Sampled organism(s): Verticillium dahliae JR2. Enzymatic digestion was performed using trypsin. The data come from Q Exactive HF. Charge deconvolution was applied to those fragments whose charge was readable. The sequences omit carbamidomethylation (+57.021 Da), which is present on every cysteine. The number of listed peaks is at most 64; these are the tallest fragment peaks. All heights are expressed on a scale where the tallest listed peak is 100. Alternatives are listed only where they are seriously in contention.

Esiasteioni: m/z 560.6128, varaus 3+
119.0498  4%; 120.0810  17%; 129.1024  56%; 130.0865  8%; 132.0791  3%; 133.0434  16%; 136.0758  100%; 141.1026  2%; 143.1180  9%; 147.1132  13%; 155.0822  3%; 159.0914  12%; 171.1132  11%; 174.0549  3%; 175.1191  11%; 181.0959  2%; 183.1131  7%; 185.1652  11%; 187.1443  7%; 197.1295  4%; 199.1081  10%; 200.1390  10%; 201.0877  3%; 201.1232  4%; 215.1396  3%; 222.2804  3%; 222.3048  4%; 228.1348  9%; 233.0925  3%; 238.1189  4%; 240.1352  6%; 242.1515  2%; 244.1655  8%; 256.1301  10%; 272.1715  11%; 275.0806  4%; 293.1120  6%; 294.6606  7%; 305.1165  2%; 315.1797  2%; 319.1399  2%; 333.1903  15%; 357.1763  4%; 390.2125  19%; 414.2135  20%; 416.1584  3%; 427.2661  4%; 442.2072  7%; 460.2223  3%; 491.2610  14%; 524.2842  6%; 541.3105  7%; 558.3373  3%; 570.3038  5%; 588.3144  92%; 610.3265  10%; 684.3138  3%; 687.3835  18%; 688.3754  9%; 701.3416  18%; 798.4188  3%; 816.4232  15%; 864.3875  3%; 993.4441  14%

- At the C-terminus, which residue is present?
  K, lysine.

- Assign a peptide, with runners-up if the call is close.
  1. KQGLNCYEVPTGWK | very high, 99%

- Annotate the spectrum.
  y(1) (147.1132), y(2) (333.1903), y(3) (390.2125), y(4) (491.2610), y(5) (588.3144), y(5) 2+ (294.6606), y(6) (687.3835), y(7) (816.4232), b(4) (427.2661), b(5) (541.3105), b(6) (701.3416), b(8) (993.4441), y(1)-H2O (129.1024), y(1)-NH3 (130.0865), y(2)-H2O (315.1797), y(5)-H2O (570.3038), y(7)-H2O (798.4188), b(2)-NH3 (240.1352), b(2)-H2O 2+ (120.0810), b(5)-NH3 (524.2842), b(6)-NH3 (684.3138), int(GL-CO) (143.1180), int(GL) (171.1132), int(PT-H2O) (181.0959), int(VP) (197.1295), int(PT) (199.1081), int(LN-CO) (200.1390), int(LN) (228.1348), int(PTG-H2O) (238.1189), int(PTG) (256.1301), int(NC) (275.0806), int(YE) (293.1120), int(PTGW) (442.2072), Imm-C(cam) (133.0434), Imm-Y (136.0758), Imm-W (159.0914)

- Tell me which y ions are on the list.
  y1, y2, y3, y4, y5, y6 and y7.

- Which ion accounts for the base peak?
  The identity of the m/z 136.0758 peak is Imm-Y: the immonium ion of tyrosine.